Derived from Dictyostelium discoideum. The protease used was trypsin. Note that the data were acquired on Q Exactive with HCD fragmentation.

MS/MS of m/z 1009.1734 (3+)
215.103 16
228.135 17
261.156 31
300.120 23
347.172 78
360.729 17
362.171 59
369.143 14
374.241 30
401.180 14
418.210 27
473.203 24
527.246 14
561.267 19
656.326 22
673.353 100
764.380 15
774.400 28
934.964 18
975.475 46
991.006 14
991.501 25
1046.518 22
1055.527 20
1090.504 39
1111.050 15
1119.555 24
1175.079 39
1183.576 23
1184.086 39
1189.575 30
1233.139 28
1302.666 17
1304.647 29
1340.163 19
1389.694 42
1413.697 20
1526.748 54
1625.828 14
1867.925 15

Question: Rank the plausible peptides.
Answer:
1. AQFAE[Methyl]VQEQLNQVHSLVDSNTPSDLNK	90%

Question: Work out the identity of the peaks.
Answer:
y(6) 673.353
b(3) 347.172
internal-FAE[Methyl] 362.171
y(14) 1526.748
y(9) 975.475
y(13) 1389.694
y(21)-NH3++ 1175.079
y(21)++ isotope 1184.086
y(10) 1090.504
y(2) 261.156
y(11) 1189.575
y(3) 374.241
y(23)++ 1304.647
y(7) 774.400
b(4) 418.210
y(18)++ isotope 991.501
y(20)++ 1119.555
y(21)++ 1183.576
internal-PSD 300.120
y(19)-NH3++ 1046.518
y(6)-NH3 656.326
y(25)++ 1413.697
b(5) 561.267
y(24)++ 1340.163
y(12) 1302.666
internal-VQ 228.135
internal-AE[Methyl] 215.103
y(17) 1867.925
y(20)-NH3++ 1111.050
internal-PSDLN 527.246
b(4)-NH3 401.180
y(15) 1625.828
y(18)++ 991.006

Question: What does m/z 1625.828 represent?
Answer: The peak at m/z 1625.828 is assigned to y(15), which represents the last 15 residues (VHSLVDSNTPSDLNK), charge 1+.

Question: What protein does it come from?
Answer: PH domain-containing protein DDB_G0275795 (DDB_G0275795, Q1ZXL0), residues 6 to 32.

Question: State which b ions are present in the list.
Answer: b3, b4 and b5.